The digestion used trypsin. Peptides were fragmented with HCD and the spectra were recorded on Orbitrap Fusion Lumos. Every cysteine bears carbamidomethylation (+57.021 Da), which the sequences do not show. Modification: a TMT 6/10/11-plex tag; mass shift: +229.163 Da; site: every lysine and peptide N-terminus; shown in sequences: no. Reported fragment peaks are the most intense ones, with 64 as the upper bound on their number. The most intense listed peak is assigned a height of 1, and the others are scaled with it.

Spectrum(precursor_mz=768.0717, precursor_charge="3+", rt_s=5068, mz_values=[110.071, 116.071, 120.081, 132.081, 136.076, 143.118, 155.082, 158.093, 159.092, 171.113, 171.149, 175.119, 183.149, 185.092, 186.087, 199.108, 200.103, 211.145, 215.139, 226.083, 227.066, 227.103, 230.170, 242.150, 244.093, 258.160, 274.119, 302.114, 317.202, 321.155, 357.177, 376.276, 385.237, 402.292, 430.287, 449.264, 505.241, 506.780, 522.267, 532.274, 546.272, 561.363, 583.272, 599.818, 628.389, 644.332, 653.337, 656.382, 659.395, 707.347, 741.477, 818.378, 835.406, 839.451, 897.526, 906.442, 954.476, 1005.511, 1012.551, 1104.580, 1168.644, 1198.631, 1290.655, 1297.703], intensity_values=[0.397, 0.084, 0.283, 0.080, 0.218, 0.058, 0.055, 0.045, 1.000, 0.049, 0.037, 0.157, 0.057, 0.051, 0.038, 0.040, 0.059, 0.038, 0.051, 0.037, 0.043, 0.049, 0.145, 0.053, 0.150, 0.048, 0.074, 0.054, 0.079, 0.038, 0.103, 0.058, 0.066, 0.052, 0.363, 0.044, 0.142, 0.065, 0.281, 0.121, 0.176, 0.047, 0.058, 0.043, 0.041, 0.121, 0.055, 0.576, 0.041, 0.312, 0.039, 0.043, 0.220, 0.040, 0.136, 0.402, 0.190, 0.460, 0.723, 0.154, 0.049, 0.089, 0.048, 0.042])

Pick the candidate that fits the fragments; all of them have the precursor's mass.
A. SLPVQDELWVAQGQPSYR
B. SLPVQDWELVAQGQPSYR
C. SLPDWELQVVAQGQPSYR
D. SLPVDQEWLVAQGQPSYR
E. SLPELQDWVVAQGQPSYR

E, namely SLPELQDWVVAQGQPSYR. b and y ions matched to peaks: 9 for A, 9 for B, 11 for C, 9 for D and 15 for E.

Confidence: 0.99
Fragment annotation:
136.076: imm Y
143.118: int(VA-CO)
158.093: y1-NH3
159.092: imm W
171.113: int(VA)
175.119: y1
183.149: int(LP-CO)
185.092: int(PS)
186.087: int(QG)
199.108: int(PE-CO)
200.103: int(AQ)
211.145: int(LP)
227.103: int(PE)
230.170: cleaved tag
242.150: int(LQ)
244.093: int(QD)
274.119: int(DW-CO)
302.114: int(DW)
317.202: b1
321.155: y2-NH3
357.177: int(LQD)
402.292: a2
430.287: b2
505.241: y4-NH3
522.267: y4
583.272: int(PELQD)
628.389: a4
656.382: b4
707.347: y6
818.378: y7-NH3
835.406: y7
897.526: b6
906.442: y8
1005.511: y9
1012.551: b7
1104.580: y10
1198.631: b8
1290.655: y11
1297.703: b9